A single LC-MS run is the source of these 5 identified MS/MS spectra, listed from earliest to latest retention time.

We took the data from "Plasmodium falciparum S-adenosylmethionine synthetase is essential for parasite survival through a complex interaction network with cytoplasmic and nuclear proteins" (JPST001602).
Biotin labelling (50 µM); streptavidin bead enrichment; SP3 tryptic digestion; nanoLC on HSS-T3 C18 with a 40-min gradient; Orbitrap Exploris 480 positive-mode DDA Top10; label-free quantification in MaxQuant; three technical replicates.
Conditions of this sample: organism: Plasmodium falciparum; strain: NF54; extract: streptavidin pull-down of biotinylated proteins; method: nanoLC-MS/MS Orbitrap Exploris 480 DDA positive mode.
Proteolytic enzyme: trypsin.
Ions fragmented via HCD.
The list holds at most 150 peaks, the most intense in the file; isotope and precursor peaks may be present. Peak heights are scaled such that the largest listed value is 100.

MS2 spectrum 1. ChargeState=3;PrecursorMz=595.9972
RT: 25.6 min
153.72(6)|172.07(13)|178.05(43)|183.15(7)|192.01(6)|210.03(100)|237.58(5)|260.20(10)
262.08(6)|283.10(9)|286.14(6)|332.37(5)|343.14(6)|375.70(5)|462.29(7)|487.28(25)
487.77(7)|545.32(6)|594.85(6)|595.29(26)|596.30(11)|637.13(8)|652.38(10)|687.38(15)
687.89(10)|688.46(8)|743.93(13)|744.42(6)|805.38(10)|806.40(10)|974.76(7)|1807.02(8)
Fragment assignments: 260.20 y2 +IK | 462.29 y4 +TT | 688.46 y6 +LI | 687.38 y12(2+) | 743.93 y13(2+) +L | 172.07 b2 +GN | 283.10 b3-17 | 687.89 y12(2+)+i
Proposed peptide: GNQLADENKQLITTIK [0.90]
Monoisotopic mass: 1784.9632 Da; Error: +3.7 ppm; Residues the ladder does not order: G1-N2, A5-Q10, I15-K16

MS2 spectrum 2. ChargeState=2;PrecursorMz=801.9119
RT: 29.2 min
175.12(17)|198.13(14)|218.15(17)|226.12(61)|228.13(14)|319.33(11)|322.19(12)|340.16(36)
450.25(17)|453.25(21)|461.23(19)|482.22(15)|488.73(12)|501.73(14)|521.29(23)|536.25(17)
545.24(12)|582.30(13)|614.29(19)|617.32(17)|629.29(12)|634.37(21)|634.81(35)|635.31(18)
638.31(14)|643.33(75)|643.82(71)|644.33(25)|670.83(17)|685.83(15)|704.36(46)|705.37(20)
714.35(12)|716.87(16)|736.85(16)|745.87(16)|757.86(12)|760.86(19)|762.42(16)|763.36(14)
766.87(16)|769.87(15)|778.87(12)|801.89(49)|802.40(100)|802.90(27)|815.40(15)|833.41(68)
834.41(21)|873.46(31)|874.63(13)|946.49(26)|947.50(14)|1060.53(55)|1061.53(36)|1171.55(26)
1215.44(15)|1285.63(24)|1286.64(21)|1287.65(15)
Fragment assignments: 218.15 y2 +AK | 461.23 y4 +DQ | 617.32 y6 +GV | 704.36 y7 +S | 833.41 y8 +E | 946.49 y9 +I | 1060.53 y10 +N | 1285.63 y12 +PQ | 643.33 y12(2+) | 716.87 y13(2+) +F | 815.40 y8-18 | 1171.55 y11-17 | 634.81 y12-17(2+) | 736.85 y14-17(2+) | 198.13 int. PQ-28 | 226.12 int. PQ | 228.13 int. NI | 340.16 int. PQN | 453.25 int. PQNI | 635.31 y12-17(2+)+i | 643.82 y12(2+)+i | 644.33 y12(2+)+2i | 834.41 y8+i | 947.50 y9+i | 1061.53 y10+i | 1286.64 y12+i
Proposed peptide: LGFPQNIESGVDQAK [0.99]
Monoisotopic mass: 1601.8049 Da; Error: +2.7 ppm; Residues the ladder does not order: L1-G2, P4-Q5, G10-V11, D12-Q13, A14-K15

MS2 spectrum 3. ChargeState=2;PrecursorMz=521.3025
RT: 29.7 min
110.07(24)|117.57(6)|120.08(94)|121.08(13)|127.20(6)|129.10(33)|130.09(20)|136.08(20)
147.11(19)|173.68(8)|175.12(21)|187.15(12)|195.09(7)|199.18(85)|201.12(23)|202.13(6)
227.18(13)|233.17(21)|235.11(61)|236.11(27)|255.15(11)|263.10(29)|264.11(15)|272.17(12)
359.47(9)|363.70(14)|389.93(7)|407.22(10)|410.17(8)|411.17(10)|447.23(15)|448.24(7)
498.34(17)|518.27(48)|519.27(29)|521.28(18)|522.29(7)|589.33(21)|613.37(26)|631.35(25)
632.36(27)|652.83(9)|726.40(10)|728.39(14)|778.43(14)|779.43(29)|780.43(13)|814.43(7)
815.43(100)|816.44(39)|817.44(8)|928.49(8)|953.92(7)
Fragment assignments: 175.12 y1 +R | 272.17 y2 +P | 498.34 y4 +II | 613.37 y5 +D | 728.39 y6 +D | 815.43 y7 +S | 227.18 b2 +LI | 255.15 y2-17 | 199.18 a2 | 816.44 y7+i | 817.44 y7+2i
Proposed peptide: LISDDIIPR [0.99]
Monoisotopic mass: 1040.5866 Da; Error: +3.7 ppm; Residues the ladder does not order: none

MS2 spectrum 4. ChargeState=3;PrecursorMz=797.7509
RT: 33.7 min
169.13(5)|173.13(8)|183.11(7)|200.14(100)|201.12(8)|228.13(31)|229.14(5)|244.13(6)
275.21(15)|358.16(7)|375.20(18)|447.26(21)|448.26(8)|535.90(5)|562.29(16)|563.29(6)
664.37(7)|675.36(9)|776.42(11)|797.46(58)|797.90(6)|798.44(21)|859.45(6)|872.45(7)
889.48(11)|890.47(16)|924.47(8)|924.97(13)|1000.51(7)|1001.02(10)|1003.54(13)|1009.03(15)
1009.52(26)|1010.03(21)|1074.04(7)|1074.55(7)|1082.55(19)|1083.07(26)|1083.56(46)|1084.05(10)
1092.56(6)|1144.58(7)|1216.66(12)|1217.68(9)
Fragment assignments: 275.21 y2 +KK | 447.26 y4 +GD | 889.48 y8 | 859.45 y15(2+) | 1009.03 y18(2+) +GIE | 1082.55 y19(2+) +F | 228.13 b2 +NL | 375.20 b3 +F | 872.45 y8-17 | 1000.51 y18-17(2+) | 1074.04 y19-17(2+) | 200.14 a2 | 244.13 int. DK | 229.14 b2+i | 448.26 y4+i | 1001.02 y18-17(2+)+i | 1009.52 y18(2+)+i | 1010.03 y18(2+)+2i | 1074.55 y19-17(2+)+i
Proposed peptide: NLFGIEC(+57.02)DKVNVLNTLNGDKK [0.90]
Monoisotopic mass: 2390.2264 Da; Error: +1.9 ppm; Residues the ladder does not order: N1-L2, G4-E6, C7-L13, N14-N17, G18-D19

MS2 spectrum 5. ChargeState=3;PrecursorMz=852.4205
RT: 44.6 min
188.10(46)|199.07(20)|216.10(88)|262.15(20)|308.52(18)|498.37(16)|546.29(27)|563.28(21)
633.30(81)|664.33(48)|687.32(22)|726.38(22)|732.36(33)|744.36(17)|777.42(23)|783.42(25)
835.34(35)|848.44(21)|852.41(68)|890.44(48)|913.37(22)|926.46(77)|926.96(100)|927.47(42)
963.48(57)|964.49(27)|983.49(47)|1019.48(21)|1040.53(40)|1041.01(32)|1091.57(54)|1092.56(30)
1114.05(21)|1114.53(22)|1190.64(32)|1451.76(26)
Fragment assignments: 563.28 y5 | 664.33 y6 +T | 777.42 y7 +I | 848.44 y8 +A | 963.48 y9 +D | 1091.57 y10 +K | 546.29 y10(2+) | 1190.64 y11 +V | 1451.76 y13 +NF | 726.38 y13(2+) | 926.46 y17(2+) | 216.10 b2 +NT | 199.07 b2-17 | 687.32 b6-17 | 188.10 a2 | 926.96 y17(2+)+i | 927.47 y17(2+)+2i | 964.49 y9+i | 1092.56 y10+i
Proposed peptide: NTNFNLGDDINFVKDAITSATER [0.90]
Monoisotopic mass: 2554.2300 Da; Error: +3.8 ppm; Residues the ladder does not order: N1-T2, N3-L6, G7-I10, N11-F12, S19-R23